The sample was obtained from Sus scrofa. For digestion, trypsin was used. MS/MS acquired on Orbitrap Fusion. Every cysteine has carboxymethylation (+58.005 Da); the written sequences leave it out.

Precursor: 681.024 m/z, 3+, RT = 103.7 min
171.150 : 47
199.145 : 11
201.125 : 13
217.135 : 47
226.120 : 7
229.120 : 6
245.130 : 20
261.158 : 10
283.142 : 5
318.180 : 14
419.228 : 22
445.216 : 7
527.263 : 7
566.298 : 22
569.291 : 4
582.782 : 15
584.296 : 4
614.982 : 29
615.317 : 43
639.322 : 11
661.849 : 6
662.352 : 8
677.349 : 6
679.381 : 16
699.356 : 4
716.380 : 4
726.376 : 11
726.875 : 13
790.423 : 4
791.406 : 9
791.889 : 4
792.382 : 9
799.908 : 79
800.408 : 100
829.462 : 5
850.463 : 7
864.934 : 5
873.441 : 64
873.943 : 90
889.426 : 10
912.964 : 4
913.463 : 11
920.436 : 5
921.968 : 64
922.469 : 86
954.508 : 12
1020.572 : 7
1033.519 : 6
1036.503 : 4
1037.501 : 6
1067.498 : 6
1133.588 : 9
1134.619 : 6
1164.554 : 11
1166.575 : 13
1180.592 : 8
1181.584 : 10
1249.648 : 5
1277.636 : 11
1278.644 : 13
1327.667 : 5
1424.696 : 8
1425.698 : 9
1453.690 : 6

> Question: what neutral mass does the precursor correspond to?
Using (m/z − 1.00728) × 3, the mass is 2040.050 Da.

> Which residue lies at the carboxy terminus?
Lysine, symbol K.

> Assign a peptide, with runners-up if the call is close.
VVPFFERPDFQLFTGNK, probability 0.99

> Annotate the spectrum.
a(2) at 171.150 | b(2) at 199.145 | y(2) at 261.158 | y(3) at 318.180 | y(4) at 419.228 | y(5) at 566.298 | y(15)^3+ at 614.982 | y(15)^3+ iso1 at 615.317 | y(11)^2+ at 661.849 | y(6)-17 at 662.352 | internal PFFER at 677.349 | y(6) at 679.381 | y(12)^2+ at 726.376 | y(12)^2+ iso1 at 726.875 | y(13)^2+ at 799.908 | y(13)^2+ iso1 at 800.408 | y(14)-17^2+ at 864.934 | y(14)^2+ at 873.441 | y(14)^2+ iso1 at 873.943 | y(15)-18^2+ at 912.964 | y(15)-17^2+ at 913.463 | y(15)^2+ at 921.968 | y(15)^2+ iso1 at 922.469 | y(8) at 954.508